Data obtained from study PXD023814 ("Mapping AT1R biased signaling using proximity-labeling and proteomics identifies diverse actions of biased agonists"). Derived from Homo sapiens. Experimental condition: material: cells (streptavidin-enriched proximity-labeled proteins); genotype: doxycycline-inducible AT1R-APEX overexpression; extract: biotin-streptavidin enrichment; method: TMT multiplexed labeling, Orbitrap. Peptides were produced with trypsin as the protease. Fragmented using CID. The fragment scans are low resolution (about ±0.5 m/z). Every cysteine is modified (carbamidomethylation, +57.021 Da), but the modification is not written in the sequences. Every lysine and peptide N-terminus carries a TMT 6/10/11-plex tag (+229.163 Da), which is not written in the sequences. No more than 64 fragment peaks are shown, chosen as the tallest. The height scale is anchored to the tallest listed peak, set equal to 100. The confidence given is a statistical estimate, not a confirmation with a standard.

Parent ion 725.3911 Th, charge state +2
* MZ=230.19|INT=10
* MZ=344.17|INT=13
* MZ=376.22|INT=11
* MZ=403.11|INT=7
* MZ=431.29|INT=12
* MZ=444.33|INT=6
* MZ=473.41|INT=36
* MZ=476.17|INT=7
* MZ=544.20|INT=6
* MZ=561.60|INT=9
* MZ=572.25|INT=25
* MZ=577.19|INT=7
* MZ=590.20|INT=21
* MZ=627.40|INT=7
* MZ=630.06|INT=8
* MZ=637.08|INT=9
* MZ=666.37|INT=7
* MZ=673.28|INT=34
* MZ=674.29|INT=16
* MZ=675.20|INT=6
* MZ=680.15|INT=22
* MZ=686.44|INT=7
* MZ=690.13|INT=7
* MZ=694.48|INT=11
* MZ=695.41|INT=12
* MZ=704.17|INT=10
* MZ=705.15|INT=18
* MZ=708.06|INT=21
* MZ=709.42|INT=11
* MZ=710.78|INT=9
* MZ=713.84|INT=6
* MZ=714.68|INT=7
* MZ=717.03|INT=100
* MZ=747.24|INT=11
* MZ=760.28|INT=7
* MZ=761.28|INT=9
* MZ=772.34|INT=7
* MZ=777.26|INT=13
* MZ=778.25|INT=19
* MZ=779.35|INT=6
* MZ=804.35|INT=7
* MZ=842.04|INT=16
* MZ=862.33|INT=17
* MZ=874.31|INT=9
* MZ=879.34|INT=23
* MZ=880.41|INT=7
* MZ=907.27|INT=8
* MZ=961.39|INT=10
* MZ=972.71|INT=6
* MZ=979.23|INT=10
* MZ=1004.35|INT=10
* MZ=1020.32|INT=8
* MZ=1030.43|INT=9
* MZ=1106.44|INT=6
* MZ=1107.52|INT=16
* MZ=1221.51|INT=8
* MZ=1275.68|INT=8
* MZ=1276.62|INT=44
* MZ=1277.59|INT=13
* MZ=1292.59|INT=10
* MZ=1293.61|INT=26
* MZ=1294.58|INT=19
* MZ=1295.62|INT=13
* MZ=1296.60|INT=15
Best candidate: NSLESISSIDR
Posterior probability: 0.99
PTMs: only the fixed ones; Theoretical neutral mass: 1448.7674 Da; Precursor error: +0.2 ppm; Backbone bonds with an ion: 7 of 10; Species: Homo sapiens; Observed mass: 1448.768 Da
Annotation:
* 673.28 = b4+
* 674.29 = b4+ iso1
* 344.17 = b1+
* 777.26 = y7+
* 431.29 = b2+
* 1030.43 = b8-NH3+
* 1275.68 = b10+
* 577.19 = y5+
* 690.13 = y6+
* 544.20 = b3+
* 1106.44 = y10+